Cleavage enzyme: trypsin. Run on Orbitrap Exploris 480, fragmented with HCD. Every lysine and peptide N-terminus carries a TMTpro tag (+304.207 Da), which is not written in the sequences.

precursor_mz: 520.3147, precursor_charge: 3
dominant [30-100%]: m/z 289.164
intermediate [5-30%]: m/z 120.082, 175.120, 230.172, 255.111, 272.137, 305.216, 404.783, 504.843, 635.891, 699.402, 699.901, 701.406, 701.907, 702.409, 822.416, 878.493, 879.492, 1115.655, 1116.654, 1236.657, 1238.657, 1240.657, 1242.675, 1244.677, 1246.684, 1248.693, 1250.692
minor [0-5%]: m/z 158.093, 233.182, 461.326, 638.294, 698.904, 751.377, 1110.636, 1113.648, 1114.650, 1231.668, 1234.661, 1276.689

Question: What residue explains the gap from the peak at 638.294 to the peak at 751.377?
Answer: The gap amounts to 113.083; the matching residue is leucine or isoleucine (L/I) at residue mass 113.084.

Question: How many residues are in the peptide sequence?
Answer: Number of residues: 8.

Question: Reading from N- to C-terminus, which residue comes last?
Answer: That is arginine (R).

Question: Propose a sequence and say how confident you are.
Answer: KALSFDNR 99%

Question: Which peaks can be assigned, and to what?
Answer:
289.16: y2+
175.12: y1+
272.14: y2-NH3+
635.89: b6++
822.42: y7+
120.08: Imm-F
305.22: intact tag
404.78: b2++
504.84: b4++
158.09: y1-NH3+
638.29: y5+
751.38: y6+
461.33: b3++

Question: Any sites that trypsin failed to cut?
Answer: Number missed: 1, directly after K1.

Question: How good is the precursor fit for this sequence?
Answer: Error +6.3 ppm vs. calculated m/z 520.3114.

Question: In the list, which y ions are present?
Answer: y1, y2, y5, y6 and y7.